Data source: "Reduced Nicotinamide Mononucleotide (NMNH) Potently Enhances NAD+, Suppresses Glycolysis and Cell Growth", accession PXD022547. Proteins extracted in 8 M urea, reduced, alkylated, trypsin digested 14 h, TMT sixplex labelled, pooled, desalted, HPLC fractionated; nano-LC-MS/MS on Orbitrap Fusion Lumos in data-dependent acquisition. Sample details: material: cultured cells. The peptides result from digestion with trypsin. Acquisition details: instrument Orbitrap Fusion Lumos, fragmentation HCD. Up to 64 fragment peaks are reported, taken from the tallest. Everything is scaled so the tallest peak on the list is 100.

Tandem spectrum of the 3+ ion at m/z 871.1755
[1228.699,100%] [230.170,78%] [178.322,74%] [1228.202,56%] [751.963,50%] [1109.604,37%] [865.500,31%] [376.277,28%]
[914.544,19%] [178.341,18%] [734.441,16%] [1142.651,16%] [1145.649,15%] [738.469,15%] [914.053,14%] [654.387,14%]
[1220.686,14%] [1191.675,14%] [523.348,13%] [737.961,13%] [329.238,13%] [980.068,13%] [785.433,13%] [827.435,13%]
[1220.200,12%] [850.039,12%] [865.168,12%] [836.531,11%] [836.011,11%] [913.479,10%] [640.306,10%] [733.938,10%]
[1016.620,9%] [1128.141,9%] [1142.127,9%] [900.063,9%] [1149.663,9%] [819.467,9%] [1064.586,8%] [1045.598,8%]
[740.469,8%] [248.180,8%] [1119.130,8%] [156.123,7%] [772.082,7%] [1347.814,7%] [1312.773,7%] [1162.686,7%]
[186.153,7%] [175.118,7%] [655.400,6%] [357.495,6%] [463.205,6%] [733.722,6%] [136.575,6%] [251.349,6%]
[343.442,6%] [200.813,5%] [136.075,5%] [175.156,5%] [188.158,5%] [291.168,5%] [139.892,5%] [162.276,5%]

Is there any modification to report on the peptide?
Yes, a TMT 6/10/11-plex tag on the N-terminus, a TMT 6/10/11-plex tag on K3, a TMT 6/10/11-plex tag on K7 and a TMT 6/10/11-plex tag on K14.

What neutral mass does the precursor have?
The value is 2610.505 Da, the product of (m/z − 1.00728) and 3.

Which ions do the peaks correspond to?
230.170 (tag ion), 751.963 (b7^2+), 1109.604 (y7), 865.500 (parent-NH3^3+), 376.277 (y1), 734.441 (y8^2+ iso1), 1145.649 (b6), 914.053 (b10^2+), 654.387 (y3), 523.348 (y2), 329.238 (b1), 785.433 (y4), 865.168 (parent-H2O^3+), 913.479 (y5), 733.938 (y8^2+), 1016.620 (b5), 1142.127 (y13^2+)

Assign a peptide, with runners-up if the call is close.
* [TMT6plex]-VSK[TMT6plex]NEEK[TMT6plex]PVQMMFK[TMT6plex] (confidence 99%)

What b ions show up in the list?
b1, b5, b6, b7 and b10.

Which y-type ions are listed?
y1, y2, y3, y4, y5, y7, y8 and y13.

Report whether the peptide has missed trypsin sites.
1 altogether: after K3.

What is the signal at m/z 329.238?
Identity of m/z 329.238: b1 - the first residue (V), charge 1+.